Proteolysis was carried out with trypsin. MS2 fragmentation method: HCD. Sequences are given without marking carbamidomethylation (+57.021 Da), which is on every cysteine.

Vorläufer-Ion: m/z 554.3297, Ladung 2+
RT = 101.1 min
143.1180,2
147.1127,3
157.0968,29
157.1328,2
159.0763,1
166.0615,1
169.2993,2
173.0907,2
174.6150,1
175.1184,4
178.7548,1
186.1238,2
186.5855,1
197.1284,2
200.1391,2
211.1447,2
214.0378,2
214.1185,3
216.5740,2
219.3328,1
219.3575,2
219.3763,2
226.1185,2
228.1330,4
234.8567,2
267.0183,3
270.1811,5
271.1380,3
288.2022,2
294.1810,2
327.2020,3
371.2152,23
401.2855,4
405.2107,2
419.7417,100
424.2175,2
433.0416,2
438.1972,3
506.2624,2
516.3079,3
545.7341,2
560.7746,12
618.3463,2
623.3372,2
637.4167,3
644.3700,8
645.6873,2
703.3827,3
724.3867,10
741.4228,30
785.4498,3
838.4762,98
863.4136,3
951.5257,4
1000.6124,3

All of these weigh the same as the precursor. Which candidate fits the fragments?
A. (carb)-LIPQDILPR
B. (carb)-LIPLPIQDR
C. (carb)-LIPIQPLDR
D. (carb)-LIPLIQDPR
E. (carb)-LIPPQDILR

E, sequence (carb)-LIPPQDILR. b and y ions matched to peaks: 7 for A, 7 for B, 7 for C, 7 for D and 11 for E.

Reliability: confident, 99%
Peak labels: 157.0968 (b1) | 175.1184 (y1) | 211.1447 (int. IP) | 226.1185 (int. PQ) | 270.1811 (b2) | 288.2022 (y2) | 371.2152 (y6 2+) | 401.2855 (y3) | 419.7417 (y7 2+) | 438.1972 (int. PPQD) | 516.3079 (y4) | 644.3700 (y5) | 741.4228 (y6) | 838.4762 (y7)